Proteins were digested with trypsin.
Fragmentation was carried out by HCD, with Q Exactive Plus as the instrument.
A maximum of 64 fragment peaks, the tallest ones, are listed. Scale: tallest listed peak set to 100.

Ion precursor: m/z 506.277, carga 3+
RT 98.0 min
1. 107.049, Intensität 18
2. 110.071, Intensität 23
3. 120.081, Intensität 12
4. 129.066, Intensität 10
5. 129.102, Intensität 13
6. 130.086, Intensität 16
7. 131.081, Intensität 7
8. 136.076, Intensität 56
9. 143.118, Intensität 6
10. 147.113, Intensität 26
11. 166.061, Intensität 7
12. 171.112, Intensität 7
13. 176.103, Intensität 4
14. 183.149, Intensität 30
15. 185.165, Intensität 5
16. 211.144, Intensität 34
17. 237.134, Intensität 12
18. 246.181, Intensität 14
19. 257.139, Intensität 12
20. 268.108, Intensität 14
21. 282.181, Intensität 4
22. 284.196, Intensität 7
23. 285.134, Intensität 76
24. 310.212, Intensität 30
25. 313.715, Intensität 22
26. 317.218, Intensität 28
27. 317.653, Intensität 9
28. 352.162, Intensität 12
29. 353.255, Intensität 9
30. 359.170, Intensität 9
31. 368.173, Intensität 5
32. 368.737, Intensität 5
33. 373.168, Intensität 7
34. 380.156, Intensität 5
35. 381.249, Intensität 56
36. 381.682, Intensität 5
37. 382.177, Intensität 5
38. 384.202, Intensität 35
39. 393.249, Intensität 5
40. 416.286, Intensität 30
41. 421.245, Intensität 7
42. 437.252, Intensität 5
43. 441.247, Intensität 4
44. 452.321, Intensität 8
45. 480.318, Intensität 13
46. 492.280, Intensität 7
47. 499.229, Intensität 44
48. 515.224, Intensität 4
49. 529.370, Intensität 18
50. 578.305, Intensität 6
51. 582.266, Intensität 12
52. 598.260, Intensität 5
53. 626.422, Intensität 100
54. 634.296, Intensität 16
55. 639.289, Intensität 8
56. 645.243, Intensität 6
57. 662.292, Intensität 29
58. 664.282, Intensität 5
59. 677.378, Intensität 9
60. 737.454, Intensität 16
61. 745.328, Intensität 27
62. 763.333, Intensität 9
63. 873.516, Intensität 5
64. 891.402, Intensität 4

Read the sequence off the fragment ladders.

The precursor m/z of 506.277 at charge 3+ translates to a neutral mass of 1515.809 Da.

Beginning at water plus a proton (19.018), read the y ions from the C-terminus:
y1 147.113: +128.095 = K
y2 246.181: +99.068 = V
y3 317.218: +71.037 = A
y4 416.286: +99.068 = V
y5 529.370: +113.084 = L/I
y6 626.422: +97.052 = P
Step from the last y ion to MH+: 890.39 = an unread stretch

The b ions, taken from the N-terminus, build up from a proton (1.007):
b2 285.134: +284.127 = possibly F + H (order not shown)
b3 384.202: +99.068 = V
b4 499.229: +115.027 = a gap consistent with D
b5 662.292: +163.063 = Y
b6 763.333: +101.041 = T
b7 891.402: +128.069 = Q

What the steps support is {284.127}V{115.027}YTQPLVAVK; they leave the rest open. I and L are not distinguished.

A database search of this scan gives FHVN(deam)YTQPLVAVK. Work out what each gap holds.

The gap of 284.127 is FH, calculated 284.127.
The gap of 115.027 is N(deam), calculated 115.027.
The whole peptide comes to 1515.809 Da, against 1515.809 measured.

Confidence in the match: near certain, 99%
Peak assignments: imm. H = 110.071; imm. F = 120.081; y(1)-H2O = 129.102; y(1)-NH3 = 130.086; imm. Y = 136.076; internal VA-CO = 143.118; y(1) = 147.113; internal VA = 171.112; internal PL-CO = 183.149; internal PL = 211.144; internal HV = 237.134; y(2) = 246.181; a(2) = 257.139; internal LVA = 284.196; b(2) = 285.134; internal PLV = 310.212; y(6)++ = 313.715; y(3) = 317.218; internal HVN(deam) = 352.162; b(6)-H2O++ = 373.168; internal PLVA = 381.249; b(6)++ = 382.177; b(3) = 384.202; y(4) = 416.286; internal PLVAV = 480.318; b(4) = 499.229; internal HVN(deam)Y = 515.224; y(5) = 529.370; y(6) = 626.422; a(5) = 634.296; b(5) = 662.292; y(7)-NH3 = 737.454; b(6)-H2O = 745.328; b(6) = 763.333; b(7) = 891.402